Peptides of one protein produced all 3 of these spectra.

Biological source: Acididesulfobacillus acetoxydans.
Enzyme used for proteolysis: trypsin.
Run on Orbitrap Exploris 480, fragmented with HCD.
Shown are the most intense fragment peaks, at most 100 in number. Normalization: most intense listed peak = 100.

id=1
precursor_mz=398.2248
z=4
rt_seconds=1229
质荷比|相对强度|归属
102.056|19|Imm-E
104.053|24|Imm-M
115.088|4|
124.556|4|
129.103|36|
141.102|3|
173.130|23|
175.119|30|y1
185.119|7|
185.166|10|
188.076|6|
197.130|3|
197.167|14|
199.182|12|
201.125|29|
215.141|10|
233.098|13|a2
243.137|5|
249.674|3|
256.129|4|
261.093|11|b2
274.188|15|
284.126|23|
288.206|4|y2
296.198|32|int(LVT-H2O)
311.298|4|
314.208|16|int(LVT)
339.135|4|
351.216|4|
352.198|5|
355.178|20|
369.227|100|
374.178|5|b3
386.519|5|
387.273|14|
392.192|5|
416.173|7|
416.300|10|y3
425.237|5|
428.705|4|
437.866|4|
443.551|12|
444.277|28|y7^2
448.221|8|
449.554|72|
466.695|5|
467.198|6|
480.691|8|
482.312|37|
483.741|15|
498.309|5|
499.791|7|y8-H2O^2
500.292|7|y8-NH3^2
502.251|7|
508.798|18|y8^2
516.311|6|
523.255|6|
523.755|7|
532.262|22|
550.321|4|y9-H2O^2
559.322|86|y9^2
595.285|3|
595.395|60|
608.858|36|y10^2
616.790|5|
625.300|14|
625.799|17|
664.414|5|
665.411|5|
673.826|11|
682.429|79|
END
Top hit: MELVTESRLDKLR
Confidence in the match: confident, 99%

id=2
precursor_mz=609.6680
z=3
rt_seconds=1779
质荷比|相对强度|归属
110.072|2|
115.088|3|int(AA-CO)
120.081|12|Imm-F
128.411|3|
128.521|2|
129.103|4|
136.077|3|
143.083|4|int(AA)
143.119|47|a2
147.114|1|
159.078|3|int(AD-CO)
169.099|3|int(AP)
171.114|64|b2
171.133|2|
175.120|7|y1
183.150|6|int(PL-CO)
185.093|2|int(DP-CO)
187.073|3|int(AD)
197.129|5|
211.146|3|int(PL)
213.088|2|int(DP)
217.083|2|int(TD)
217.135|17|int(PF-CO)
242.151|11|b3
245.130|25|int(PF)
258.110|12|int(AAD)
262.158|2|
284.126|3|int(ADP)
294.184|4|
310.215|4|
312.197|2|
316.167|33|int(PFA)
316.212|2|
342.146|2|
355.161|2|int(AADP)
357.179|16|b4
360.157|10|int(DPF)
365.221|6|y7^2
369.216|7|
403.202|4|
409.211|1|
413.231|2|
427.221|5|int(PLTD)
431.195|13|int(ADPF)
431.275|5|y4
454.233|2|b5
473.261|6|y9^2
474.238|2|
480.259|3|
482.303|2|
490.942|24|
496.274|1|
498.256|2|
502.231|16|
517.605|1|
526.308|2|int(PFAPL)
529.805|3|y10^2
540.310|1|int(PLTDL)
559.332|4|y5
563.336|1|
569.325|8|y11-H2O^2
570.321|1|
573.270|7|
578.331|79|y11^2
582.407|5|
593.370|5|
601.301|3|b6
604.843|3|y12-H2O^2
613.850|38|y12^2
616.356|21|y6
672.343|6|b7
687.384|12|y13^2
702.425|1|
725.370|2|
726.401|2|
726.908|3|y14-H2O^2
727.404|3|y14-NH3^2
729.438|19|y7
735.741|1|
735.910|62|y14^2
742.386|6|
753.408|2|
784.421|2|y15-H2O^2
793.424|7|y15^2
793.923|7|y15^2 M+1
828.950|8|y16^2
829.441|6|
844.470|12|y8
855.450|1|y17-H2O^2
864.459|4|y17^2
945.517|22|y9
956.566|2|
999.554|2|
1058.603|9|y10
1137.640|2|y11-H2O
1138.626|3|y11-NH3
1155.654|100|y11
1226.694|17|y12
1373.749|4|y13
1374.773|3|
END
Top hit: VAADPFAPLTDLGQGAKR
Confidence in the match: confident, 99%

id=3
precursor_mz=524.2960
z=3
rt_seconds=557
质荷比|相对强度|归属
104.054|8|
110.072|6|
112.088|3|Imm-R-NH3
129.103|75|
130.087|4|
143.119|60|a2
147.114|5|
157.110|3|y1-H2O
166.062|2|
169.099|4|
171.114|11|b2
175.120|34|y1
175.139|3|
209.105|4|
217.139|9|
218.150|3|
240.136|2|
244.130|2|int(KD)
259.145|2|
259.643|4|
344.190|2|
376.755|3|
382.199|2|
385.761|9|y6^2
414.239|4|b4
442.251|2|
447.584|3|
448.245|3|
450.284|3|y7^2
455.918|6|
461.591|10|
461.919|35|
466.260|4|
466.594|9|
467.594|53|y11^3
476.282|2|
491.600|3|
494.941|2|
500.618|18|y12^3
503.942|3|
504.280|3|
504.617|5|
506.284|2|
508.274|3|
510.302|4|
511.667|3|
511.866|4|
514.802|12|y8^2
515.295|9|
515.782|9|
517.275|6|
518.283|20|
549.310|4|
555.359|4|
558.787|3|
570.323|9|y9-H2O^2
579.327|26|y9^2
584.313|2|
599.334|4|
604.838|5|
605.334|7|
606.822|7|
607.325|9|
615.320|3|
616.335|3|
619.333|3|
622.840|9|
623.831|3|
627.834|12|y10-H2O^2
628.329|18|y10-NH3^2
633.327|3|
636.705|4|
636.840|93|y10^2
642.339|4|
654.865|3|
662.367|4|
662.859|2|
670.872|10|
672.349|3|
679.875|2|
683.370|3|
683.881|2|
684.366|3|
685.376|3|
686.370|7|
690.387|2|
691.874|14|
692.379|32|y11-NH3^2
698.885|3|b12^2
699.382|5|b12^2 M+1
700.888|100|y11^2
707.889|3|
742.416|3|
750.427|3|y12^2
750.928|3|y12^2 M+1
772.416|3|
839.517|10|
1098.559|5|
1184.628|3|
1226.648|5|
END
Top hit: AVKDEEEIGRIRR
Confidence in the match: confident, 99%

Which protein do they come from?
Aminopeptidase YpdF (DEACI_2490, A0A8S0WGS5).

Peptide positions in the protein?
MELVTESRLDKLR (1-13), VAADPFAPLTDLGQGAKR (76-93), AVKDEEEIGRIRR (130-142).

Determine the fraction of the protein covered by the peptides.
Of 358 residues, they cover 44 (12%).